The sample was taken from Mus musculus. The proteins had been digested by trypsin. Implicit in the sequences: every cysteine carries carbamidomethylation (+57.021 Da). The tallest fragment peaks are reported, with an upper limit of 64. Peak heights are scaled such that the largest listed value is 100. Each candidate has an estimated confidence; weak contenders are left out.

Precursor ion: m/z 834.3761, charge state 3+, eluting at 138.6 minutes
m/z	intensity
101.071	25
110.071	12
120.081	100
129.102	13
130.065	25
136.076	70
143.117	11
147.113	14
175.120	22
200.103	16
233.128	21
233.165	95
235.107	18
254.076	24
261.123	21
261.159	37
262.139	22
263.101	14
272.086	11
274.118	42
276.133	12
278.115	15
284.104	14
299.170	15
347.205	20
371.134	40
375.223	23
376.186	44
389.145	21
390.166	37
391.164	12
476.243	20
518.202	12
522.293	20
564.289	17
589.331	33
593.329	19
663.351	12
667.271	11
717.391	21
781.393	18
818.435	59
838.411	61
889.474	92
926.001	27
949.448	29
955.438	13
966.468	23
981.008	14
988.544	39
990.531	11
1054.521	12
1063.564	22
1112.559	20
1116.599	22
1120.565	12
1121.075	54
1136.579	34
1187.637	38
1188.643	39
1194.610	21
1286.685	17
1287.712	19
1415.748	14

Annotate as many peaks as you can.
y1 +K = 147.113; y2 +D = 262.139; y3 +L = 375.223; y4 +F = 522.293; y5 +A = 593.329; y7 +GM = 781.393; y8 +G = 838.411; y9 +Q = 966.468; y11 +GL = 1136.579; b3 +DWS = 389.145; y1-H2O = 129.102; y9-NH3 = 949.448; b2-H2O = 284.104; b3-H2O = 371.134; b4-H2O = 518.202; a2 = 274.118; internal GLQ = 299.170; internal FLD = 376.186; internal PYE = 390.166; internal PYEYN = 667.271; imm. Q = 101.071; imm. F = 120.081; imm. Y = 136.076

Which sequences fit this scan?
{"DWSFPYEYNYGLQGGMAFLDK": "99%"}

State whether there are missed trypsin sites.
Missed sites: 0.

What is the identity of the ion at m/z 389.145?
The peak at m/z 389.145 is b3: the first 3 residues (DWS), charge 1+.